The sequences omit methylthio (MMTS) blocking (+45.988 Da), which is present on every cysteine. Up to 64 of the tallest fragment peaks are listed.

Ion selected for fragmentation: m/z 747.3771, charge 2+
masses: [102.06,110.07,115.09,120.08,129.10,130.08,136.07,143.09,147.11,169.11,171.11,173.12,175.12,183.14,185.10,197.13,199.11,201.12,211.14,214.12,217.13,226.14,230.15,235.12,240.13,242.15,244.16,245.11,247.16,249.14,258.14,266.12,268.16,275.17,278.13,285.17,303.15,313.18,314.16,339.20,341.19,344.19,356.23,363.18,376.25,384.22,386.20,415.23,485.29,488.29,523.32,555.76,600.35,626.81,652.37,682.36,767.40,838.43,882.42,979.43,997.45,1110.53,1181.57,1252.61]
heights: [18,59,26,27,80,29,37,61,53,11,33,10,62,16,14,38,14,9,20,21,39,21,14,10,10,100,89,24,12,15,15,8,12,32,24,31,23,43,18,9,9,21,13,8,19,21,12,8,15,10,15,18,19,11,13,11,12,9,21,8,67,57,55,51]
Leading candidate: AAVAAIDDDEFTKK [99%]
Modified residues: none; Formula: C65H104N16O24; Theoretical neutral mass: 1492.7409 Da; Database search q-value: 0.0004; Organism: Campylobacter jejuni
Peak annotations:
mz,ion
102.06,E immonium
115.09,a2
120.08,F immonium
129.10,y1-H2O
147.11,y1
242.15,b3
313.18,b4
356.23,a5
376.25,y3
384.22,b5
523.32,y4
555.76,y9++
626.81,y11++
652.37,y5
767.40,y6
882.42,y7
979.43,y8-H2O
997.45,y8
1110.53,y9
1181.57,y10
1252.61,y11

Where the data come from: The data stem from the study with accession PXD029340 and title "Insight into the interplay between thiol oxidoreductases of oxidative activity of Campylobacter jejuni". Sample organism: Campylobacter jejuni subsp. jejuni 81116. The study characterises the oxidative Dsb disulfide-bond system of Campylobacter jejuni, combining structural and biochemical work on two monomeric DsbA proteins. Comparative proteomics of periplasmic extracts compared wild-type cells with a double mutant lacking DsbA1 and C8J_1298, with three biological replicates each, to identify Dsb substrates. Sample details: strain: 81116; genome: CP000814; material: cells; extract: periplasmic proteins (osmotic shock, TCA precipitation); medium: BHI with 5% fetal bovine serum; time: 16-18 h; setting: microaerobic, 37 °C. Cleaved with trypsin. Acquired on Q Exactive.